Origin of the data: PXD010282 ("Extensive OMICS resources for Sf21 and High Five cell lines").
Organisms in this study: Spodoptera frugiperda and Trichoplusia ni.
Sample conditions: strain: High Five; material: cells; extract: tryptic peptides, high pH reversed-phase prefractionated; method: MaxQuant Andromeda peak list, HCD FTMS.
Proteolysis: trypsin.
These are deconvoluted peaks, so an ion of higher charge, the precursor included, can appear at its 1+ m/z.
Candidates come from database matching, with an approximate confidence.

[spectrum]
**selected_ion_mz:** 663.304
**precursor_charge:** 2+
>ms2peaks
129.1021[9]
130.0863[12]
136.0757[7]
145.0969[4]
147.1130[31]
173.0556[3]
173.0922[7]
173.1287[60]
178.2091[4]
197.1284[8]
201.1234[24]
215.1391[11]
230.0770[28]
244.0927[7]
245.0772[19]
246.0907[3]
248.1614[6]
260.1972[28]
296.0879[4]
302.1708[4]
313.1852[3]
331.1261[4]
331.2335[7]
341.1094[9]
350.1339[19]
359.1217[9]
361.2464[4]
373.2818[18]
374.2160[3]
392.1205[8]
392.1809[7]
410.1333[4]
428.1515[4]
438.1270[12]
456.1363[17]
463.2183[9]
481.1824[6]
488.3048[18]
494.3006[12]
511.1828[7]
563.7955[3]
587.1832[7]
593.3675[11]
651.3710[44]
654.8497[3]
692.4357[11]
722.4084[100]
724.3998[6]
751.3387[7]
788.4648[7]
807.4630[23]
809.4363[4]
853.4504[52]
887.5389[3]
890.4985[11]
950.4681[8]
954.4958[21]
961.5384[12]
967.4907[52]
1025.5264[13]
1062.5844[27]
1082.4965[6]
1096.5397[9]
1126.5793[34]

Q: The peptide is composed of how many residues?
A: The peptide is 12 residues long.

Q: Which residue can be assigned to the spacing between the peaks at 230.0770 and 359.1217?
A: The gap amounts to 129.0447; the matching residue is glutamate (E) at residue mass 129.0426.

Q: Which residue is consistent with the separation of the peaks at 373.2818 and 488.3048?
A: The observed gap, 115.0230, agrees with the residue mass of aspartate (D), 115.0269.

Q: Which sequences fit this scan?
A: GGDENMAYDLLK 0.99

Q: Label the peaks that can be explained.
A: y6 (722.4084); y7 (853.4504); y8 (967.4907); y5 (651.3710); y1 (147.1130); y2 (260.1972); b3 (230.0770); int. DE (245.0772); int. AYD (350.1339); y4 (488.3048); y3 (373.2818); b5-NH3 (456.1363); y1-NH3 (130.0863); int. AYDL (463.2183); y9 (1096.5397); b4 (359.1217); y1-H2O (129.1021); b4-H2O (341.1094); y8-NH3 (950.4681); imm Y (136.0757); b6-NH3 (587.1832); int. YDL (392.1809); int. EN (244.0927); a4 (331.1261); int. NM (246.0907); int. GD (173.0556)

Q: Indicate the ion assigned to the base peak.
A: m/z 722.4084 is identified as y6, representing the last 6 residues (AYDLLK), charge 1+.

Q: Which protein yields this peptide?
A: Selenoprotein O (LOC113495728, A0A7E5VQ65, Trichoplusia ni), residues 401 to 412.

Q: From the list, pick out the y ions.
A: y1, y2, y3, y4, y5, y6, y7, y8 and y9.

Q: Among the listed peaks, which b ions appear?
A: b3 and b4.